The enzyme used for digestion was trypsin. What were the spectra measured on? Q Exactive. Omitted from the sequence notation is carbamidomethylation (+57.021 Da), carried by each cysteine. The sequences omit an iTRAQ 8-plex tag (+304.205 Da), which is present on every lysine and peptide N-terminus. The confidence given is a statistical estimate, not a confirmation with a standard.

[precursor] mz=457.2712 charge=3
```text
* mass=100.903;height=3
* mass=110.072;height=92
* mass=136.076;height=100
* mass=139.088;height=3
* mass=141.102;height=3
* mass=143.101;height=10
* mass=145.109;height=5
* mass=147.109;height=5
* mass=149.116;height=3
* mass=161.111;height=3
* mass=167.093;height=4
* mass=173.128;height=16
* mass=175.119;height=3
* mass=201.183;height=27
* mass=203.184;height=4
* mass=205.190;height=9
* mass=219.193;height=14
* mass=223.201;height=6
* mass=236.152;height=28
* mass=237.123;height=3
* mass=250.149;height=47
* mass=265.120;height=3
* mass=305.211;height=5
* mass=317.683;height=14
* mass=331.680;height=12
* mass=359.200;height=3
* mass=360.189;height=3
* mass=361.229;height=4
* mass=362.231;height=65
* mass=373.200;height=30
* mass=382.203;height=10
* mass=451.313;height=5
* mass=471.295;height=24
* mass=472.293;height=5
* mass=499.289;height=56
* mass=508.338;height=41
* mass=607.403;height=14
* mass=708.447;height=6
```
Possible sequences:
  GHYTVGK (confidence 0.99)
Modified residues: only the fixed ones
Calculated mass: 1368.7975 Da
Error: -4.2 ppm
Explained intensity: 74%
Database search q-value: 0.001
Observed mass: 1368.792 Da
What each peak is: Y immonium = 136.076 | H immonium = 110.072 | b(1) = 362.231 | b(2) = 499.289 | b(2)++ = 250.149 | y(2) = 508.338 | b(4)-H2O++ = 373.200 | a(2) = 471.295 | y(3) = 607.403 | b(3)++ = 331.680 | b(4)++ = 382.203 | y(4) = 708.447 | y(1) = 451.313 | tag ion = 305.211